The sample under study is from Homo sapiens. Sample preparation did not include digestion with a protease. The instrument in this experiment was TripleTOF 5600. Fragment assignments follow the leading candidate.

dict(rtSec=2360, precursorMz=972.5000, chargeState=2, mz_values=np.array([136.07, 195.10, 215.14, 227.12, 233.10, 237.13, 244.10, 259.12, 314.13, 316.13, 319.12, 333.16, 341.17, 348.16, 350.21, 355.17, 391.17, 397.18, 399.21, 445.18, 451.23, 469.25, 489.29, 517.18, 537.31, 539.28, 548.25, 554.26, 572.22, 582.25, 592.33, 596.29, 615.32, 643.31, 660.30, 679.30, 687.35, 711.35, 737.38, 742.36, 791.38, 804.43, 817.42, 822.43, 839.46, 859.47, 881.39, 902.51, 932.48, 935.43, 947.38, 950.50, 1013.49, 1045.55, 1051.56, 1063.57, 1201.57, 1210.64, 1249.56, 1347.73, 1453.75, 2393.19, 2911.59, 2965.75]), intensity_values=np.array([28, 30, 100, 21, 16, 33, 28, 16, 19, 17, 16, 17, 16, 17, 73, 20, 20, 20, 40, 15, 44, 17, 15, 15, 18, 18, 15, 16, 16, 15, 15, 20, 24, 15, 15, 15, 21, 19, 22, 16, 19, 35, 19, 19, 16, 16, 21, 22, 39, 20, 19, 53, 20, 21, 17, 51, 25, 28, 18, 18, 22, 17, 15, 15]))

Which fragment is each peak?
m/z 215.14: y2 +PV
m/z 881.39: y7
m/z 237.13: b2 +VH
m/z 350.21: b3 +I
m/z 592.33: b5 +IE
m/z 822.43: b7 +ET
m/z 950.50: b8 +Q
m/z 1063.57: b9 +L
m/z 1210.64: b10 +F
m/z 1453.75: b12 +QD
m/z 804.43: b7-H2O
m/z 932.48: b8-H2O
m/z 1045.55: b9-H2O

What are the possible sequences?
VHIIEETQLFQDFEPV (confident)

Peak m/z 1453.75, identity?
Ion: b12. m/z: 1453.75. Corresponds to the first 12 residues (VHIIEETQLFQD), charge 1+.

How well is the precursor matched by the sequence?
Since the calculated m/z is 972.4911, the error works out to +9.2 ppm.